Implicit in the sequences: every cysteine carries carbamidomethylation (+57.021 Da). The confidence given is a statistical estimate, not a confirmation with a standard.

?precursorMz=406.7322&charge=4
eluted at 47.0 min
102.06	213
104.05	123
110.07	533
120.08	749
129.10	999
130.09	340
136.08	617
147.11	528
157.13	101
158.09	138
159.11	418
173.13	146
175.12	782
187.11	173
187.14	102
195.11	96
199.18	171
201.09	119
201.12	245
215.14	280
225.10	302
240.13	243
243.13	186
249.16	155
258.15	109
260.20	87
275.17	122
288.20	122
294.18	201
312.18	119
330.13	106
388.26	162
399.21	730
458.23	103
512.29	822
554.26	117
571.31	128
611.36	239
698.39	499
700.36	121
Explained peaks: y1 +R at 175.12; y2 +H at 312.18; y3 +S at 399.21; y4 +L at 512.29; y5 +V at 611.36; y6 +S at 698.39; b2 +IE at 243.13; b5 +KEA at 571.31; y1-17 at 158.09; a2 at 215.14; internal EAE at 330.13; internal EKEA at 458.23; immonium E at 102.06; immonium H at 110.07
Likeliest peptide: IEKEAEILSVLSHR
How sure: 99%
PTMs: none; Molecular formula: C71H122N20O23; Cleavages seen: 8 of 13; Protein match: Mitogen-activated protein kinase kinase kinase 20 (MAP3K20, Q9NYL2); Protein positions: 50-63; Taxon: Homo sapiens; Measured neutral mass: 1622.900 Da; Order not fixed by the main ion series: I1-E2, K3-A5, E6-L8

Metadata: The sample was prepared from Homo sapiens. Peptides were generated by digestion with trypsin. Fragmentation technique: HCD.